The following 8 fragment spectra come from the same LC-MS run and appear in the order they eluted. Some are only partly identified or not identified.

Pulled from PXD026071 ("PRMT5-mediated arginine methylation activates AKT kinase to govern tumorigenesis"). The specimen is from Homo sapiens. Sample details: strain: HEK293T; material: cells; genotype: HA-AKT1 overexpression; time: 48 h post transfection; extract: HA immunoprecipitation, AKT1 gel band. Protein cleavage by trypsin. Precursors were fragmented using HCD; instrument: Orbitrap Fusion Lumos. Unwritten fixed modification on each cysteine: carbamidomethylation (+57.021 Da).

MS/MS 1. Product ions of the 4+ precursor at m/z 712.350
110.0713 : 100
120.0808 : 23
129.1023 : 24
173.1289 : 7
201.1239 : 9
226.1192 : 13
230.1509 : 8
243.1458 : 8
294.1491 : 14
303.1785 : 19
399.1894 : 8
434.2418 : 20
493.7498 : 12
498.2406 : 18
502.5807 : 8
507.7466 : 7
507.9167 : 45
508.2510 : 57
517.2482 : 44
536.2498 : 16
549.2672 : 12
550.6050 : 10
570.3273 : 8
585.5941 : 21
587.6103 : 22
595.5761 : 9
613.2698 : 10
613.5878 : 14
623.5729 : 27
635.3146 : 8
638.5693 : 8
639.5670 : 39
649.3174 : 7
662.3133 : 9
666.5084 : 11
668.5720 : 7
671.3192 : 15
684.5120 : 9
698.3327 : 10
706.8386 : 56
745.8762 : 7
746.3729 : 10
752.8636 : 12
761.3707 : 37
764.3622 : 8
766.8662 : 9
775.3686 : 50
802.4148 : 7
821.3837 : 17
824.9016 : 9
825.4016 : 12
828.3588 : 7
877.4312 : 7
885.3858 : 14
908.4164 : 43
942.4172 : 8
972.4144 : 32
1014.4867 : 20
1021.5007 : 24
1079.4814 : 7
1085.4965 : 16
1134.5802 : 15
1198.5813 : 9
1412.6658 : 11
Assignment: (fo)-TVNKVCFHPTEAHVLLSGSQDGFM(ox)K [0.45]; else T(fo)VNKVCFHPTEAHVLLSGSQDGFM(ox)K [0.05]
Positional isomers that this scan does not fully resolve.
Interpreted peaks under the best match: 294.1491: y2; 498.2406: y4; 613.2698: y5; 828.3588: y7; 885.3858: y8; 972.4144: y9; 1085.4965: y10; 1198.5813: y11; 570.3273: b5; 877.4312: b7; 1014.4867: b8; 507.7466: b8++; 671.3192: b11++; 1412.6658: b12; 706.8386: b12++; 775.3686: b13++; 517.2482: b13+++; 824.9016: b14++; 129.1023: y1-H2O; 230.1509: y2-CH4SO; 434.2418: y4-CH4SO; 549.2672: y5-CH4SO; 764.3622: y7-CH4SO; 821.3837: y8-CH4SO; 908.4164: y9-CH4SO; 1021.5007: y10-CH4SO; 1134.5802: y11-CH4SO; 662.3133: b11-H2O++; 201.1239: a2; 243.1458: internal NK; 399.1894: internal PTEA; 536.2498: internal PTEAH; 635.3146: internal PTEAHV; 110.0713: imm. H; 120.0808: imm. F; 825.4016: b14++ M+1

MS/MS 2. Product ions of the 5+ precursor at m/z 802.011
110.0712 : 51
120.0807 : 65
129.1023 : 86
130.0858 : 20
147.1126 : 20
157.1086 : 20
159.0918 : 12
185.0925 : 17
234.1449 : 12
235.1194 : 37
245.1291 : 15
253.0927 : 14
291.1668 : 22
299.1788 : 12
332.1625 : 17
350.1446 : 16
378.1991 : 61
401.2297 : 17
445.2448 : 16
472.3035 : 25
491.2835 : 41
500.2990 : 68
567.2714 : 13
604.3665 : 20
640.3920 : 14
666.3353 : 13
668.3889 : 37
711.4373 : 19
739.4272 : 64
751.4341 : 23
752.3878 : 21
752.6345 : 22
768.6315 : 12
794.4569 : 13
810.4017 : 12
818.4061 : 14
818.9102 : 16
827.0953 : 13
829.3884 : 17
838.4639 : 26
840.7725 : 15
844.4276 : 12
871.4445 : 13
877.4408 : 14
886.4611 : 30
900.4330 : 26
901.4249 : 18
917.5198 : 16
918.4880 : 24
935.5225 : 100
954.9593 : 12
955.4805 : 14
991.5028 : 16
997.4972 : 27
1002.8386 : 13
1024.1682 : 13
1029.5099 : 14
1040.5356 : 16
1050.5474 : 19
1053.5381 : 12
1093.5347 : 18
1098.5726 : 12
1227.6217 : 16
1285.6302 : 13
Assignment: RPFVPAAM(ox)FEEHRDVTTGIAWRHPHDPSFLLSGSK selected as M+1 [0.98]
Interpreted peaks: 147.1126: y1; 234.1449: y2; 291.1668: y3; 378.1991: y4; 491.2835: y5; 604.3665: y6; 751.4341: y7; 838.4639: y8; 935.5225: y9; 1050.5474: y10; 1053.5381: y19++; 991.5028: y26+++; 401.2297: b3; 500.2990: b4; 299.1788: b5++; 668.3889: b6; 739.4272: b7; 886.4611: b8; 567.2714: b14+++; 1024.1682: b26+++; 129.1023: y1-H2O; 130.0858: y1-NH3; 917.5198: y9-H2O; 918.4880: y9-NH3; 1098.5726: b10-CH4SO; 1227.6217: b11-CH4SO; 472.3035: a4; 640.3920: a6; 185.0925: internal PS; 235.1194: internal HP; 245.1291: internal PF; 253.0927: internal HD; 332.1625: internal PSF; 350.1446: internal PHD; 445.2448: internal PSFL; 110.0712: imm. H; 120.0807: imm. F; 159.0918: imm. W

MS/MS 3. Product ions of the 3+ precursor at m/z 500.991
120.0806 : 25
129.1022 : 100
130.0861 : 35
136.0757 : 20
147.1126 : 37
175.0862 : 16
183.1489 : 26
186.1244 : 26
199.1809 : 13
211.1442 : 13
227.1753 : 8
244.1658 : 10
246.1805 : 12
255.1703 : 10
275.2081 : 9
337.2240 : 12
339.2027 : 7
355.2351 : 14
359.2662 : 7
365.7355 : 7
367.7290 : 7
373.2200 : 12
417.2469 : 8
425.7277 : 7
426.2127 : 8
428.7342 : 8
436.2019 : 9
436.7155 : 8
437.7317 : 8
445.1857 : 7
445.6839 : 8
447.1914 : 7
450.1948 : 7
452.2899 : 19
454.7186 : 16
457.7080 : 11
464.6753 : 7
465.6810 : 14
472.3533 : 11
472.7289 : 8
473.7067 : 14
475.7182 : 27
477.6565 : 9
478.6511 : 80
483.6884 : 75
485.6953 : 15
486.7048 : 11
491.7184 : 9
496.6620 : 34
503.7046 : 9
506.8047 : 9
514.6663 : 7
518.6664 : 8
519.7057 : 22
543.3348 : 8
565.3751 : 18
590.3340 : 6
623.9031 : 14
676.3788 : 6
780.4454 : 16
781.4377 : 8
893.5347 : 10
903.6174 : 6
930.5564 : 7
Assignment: (fo)-LLGKGTFGKVILVK [0.80]
Interpreted peaks: 147.1126: y1; 246.1805: y2; 359.2662: y3; 472.3533: y4; 903.6174: y8; 623.9031: y12++; 255.1703: b2; 373.2200: b7++; 930.5564: b9; 129.1022: y1-H2O; 130.0861: y1-NH3; 506.8047: b10-NH3++; 227.1753: a2; 120.0806: imm. F

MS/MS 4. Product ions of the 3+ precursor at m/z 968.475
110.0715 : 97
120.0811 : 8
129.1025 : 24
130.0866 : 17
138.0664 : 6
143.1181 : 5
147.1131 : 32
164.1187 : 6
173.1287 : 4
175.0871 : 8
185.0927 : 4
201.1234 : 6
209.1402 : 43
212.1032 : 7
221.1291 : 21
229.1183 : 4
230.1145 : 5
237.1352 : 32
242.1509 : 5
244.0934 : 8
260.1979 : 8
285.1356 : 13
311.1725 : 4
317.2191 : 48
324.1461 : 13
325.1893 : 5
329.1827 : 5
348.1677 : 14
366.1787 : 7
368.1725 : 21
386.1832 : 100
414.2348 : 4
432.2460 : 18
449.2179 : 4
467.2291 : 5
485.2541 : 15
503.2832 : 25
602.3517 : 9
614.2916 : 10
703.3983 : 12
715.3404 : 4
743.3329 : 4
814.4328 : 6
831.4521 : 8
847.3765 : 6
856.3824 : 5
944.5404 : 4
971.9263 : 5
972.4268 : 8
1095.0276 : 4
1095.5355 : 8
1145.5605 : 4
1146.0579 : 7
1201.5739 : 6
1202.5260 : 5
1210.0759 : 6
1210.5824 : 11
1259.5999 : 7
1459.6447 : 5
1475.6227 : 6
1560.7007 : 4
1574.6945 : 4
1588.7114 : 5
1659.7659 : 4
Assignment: TFHVETPEEREEW(ox)TTAIQTVADGLK [0.70]
Interpreted peaks: 147.1131: y1; 260.1979: y2; 317.2191: y3; 432.2460: y4; 503.2832: y5; 602.3517: y6; 703.3983: y7; 831.4521: y8; 944.5404: y9; 1095.0276: y19++; 1145.5605: y20++; 1210.0759: y21++; 1259.5999: y22++; 386.1832: b3; 485.2541: b4; 614.2916: b5; 715.3404: b6; 129.1025: y1-H2O; 130.0866: y1-NH3; 414.2348: y4-H2O; 814.4328: y8-NH3; 1201.5739: y21-NH3++; 368.1725: b3-H2O; 971.9263: b16-NH3++; 221.1291: a2; 173.1287: internal TV-CO; 201.1234: internal TV; 209.1402: internal HV-CO; 212.1032: internal QT-H2O; 229.1183: internal VE; 230.1145: internal QT; 237.1352: internal HV; 242.1509: internal IQ; 244.0934: internal ADG; 285.1356: internal FH; 311.1725: internal QTV-H2O; 329.1827: internal QTV; 348.1677: internal HVE-H2O; 366.1787: internal HVE; 110.0715: imm. H; 120.0811: imm. F; 972.4268: b16-NH3++ M+1; 1095.5355: y19++ M+1; 1146.0579: y20++ M+1; 1210.5824: y21++ M+1

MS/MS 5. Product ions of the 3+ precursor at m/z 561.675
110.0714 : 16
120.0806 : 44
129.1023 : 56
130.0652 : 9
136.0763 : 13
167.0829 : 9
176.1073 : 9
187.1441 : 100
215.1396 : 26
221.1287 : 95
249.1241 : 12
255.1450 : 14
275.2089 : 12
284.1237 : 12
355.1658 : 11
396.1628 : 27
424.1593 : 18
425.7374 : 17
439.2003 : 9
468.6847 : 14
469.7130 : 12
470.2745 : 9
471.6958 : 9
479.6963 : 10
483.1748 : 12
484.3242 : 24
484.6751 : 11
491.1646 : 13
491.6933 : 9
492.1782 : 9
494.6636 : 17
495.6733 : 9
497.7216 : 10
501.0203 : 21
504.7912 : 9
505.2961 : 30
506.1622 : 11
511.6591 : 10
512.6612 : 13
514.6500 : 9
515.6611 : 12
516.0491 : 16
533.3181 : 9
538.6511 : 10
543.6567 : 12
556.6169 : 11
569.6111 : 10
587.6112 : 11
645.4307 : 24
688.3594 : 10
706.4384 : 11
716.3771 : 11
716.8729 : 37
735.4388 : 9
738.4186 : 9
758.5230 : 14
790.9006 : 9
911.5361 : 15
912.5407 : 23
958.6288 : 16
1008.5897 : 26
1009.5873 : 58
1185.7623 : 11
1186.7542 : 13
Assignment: TLGPEAK(fo)SLLSGLLKK [0.35]
Interpreted peaks: 275.2089: y2; 645.4307: y6; 758.5230: y7; 958.6288: y9; 1185.7623: y11; 706.4384: y13++; 215.1396: b2; 129.1023: y1-H2O; 187.1441: a2

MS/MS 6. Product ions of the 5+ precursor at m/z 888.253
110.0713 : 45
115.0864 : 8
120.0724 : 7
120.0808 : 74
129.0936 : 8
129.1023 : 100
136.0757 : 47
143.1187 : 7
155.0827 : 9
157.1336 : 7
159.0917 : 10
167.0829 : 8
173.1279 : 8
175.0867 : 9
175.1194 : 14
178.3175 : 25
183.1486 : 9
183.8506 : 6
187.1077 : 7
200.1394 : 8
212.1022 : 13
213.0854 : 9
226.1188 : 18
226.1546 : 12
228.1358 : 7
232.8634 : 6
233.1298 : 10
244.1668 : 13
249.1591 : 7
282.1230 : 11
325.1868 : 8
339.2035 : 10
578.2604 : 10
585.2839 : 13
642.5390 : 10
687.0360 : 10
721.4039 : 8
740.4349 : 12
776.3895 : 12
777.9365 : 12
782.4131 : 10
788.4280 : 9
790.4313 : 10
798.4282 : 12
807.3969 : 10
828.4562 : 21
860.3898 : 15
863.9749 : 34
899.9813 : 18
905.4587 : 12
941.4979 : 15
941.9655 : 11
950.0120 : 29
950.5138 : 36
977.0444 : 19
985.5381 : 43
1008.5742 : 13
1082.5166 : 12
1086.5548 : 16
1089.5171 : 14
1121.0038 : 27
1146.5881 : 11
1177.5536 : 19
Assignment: KPSLNLSCADVVWHQM(ox)DENLLATAATNGVVVTWNLGRPSR selected as M+1 [0.60]; else KPSLNLSCADVVW(ox)HQMDENLLATAATNGVVVTWNLGRPSR selected as M+1 [0.25]
Positional isomers that this scan does not fully resolve.
Interpreted peaks under the best match: 175.1194: y1; 985.5381: y8; 777.9365: y14++; 828.4562: y15++; 863.9749: y16++; 950.0120: y18++; 226.1546: b2; 740.4349: b7; 941.9655: b16++; 1121.0038: b19++; 1177.5536: b20++; 941.4979: y18-NH3++; 110.0713: imm. H; 159.0917: imm. W; 950.5138: y18++ M+1

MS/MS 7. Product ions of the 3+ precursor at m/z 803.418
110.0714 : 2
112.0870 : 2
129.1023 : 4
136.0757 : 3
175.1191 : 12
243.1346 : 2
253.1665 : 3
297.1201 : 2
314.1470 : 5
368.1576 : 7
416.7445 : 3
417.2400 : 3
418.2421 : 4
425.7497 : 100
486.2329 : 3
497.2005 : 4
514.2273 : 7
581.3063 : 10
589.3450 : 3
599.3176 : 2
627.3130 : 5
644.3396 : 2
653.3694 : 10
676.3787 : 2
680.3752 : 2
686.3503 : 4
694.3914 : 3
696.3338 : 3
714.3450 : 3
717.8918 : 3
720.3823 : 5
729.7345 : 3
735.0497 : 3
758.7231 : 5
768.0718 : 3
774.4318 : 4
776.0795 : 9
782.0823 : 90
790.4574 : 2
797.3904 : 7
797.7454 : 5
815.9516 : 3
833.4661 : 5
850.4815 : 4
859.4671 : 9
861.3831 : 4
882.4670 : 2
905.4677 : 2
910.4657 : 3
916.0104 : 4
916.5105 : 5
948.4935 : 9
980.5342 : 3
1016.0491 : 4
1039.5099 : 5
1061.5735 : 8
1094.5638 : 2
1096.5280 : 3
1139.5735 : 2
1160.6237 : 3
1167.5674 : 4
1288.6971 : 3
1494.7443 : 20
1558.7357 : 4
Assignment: (fo)-ERAEISM(ox)LEGAVLDIRYGVSR [0.90]
Interpreted peaks: 175.1191: y1; 418.2421: y4; 581.3063: y5; 425.7497: y7++; 589.3450: y10++; 653.3694: y12++; 717.8918: y13++; 774.4318: y14++; 314.1470: b2; 514.2273: b4; 627.3130: b5; 714.3450: b6; 861.3831: b7; 1558.7357: b14; 720.3823: y6-NH3; 833.4661: y7-NH3; 416.7445: y7-H2O++; 417.2400: y7-NH3++; 948.4935: y8-NH3; 1061.5735: y9-NH3; 1288.6971: y12-NH3; 882.4670: y16-H2O++; 297.1201: b2-NH3; 368.1576: b3-NH3; 497.2005: b4-NH3; 696.3338: b6-H2O; 910.4657: b8-CH4SO; 1039.5099: b9-CH4SO; 1096.5280: b10-CH4SO; 1167.5674: b11-CH4SO; 1494.7443: b14-CH4SO; 905.4677: b16-H2O++; 486.2329: a4; 599.3176: a5; 686.3503: a6; 782.0823: p-CH4SO+++; 797.7454: p-NH3+++; 243.1346: internal EI; 112.0870: imm. R-NH3; 136.0757: imm. Y

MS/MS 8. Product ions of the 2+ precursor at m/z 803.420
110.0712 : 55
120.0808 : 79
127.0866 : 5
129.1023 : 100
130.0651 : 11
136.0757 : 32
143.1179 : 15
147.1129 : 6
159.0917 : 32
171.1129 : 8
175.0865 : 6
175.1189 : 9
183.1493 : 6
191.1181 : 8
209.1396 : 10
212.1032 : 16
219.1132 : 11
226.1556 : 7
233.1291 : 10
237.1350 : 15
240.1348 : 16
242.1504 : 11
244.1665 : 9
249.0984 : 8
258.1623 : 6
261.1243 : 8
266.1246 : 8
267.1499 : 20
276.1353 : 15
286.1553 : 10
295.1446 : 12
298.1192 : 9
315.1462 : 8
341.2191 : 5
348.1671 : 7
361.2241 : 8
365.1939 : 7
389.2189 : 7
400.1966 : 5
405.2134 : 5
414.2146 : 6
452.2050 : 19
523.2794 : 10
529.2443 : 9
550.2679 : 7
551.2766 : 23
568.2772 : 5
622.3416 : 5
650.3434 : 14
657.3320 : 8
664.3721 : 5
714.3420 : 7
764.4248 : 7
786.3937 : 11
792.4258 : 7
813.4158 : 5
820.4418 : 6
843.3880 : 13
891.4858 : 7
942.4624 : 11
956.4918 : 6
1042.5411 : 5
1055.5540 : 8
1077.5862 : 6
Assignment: ERGEIEVT(fo)IQFTR [0.40]
Interpreted peaks: 175.1189: y1; 664.3721: y5; 286.1553: b2; 714.3420: b6; 813.4158: b7; 942.4624: b8; 1055.5540: b9; 568.2772: b5-NH3; 657.3320: b11-NH3++; 258.1623: a2; 120.0808: imm. F